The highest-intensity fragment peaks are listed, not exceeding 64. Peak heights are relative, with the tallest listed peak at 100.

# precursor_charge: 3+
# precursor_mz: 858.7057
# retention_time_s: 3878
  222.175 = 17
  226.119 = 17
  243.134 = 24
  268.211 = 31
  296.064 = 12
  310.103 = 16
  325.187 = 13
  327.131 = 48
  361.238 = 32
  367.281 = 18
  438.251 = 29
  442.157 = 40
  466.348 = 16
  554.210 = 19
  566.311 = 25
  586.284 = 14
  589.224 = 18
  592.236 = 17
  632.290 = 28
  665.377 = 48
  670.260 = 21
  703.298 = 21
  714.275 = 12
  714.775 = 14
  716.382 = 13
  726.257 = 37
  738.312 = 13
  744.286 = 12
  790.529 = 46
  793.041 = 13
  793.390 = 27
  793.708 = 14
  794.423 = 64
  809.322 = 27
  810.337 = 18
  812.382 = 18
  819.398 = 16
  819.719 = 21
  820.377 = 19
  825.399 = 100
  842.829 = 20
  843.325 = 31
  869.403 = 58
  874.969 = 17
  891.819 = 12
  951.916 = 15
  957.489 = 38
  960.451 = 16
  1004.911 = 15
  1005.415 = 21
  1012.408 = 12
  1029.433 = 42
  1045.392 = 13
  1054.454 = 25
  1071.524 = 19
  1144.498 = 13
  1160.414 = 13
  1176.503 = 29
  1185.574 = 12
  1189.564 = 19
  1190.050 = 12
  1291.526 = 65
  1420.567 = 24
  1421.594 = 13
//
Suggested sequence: K(+4)LDPEEEDDS(ph)FNNYEVQSEAK(+4) (0.99)
Formula: C105H149[2H]8N26O47P
Calculated mass: 2573.0934 Da
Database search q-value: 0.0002
Taxon: Homo sapiens
Fragment matches: 222.18 y2, 361.24 b3, 438.25 y4, 566.31 y5, 665.38 y6, 716.38 b6, 794.42 y7, 809.32 b13++, 957.49 y8, 960.45 b8, 1004.91 b16++, 1005.42 b16++ isotope, 1071.52 y9, 1144.50 b10-H3PO4, 1185.57 y10

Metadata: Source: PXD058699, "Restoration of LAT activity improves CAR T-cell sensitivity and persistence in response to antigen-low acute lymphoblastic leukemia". This sample is of Homo sapiens origin. Experimental condition: strain: Jurkat (CD22BBz CAR clone) co-incubated with NALM6; material: cells; time: 15 min co-incubation; extract: phosphopeptides (TiO2 and Fe-NTA enrichment); fraction: high pH fraction 6. Enzymatic digestion was performed using trypsin. Spectra were acquired by HCD fragmentation; the instrument was Q Exactive HF-X.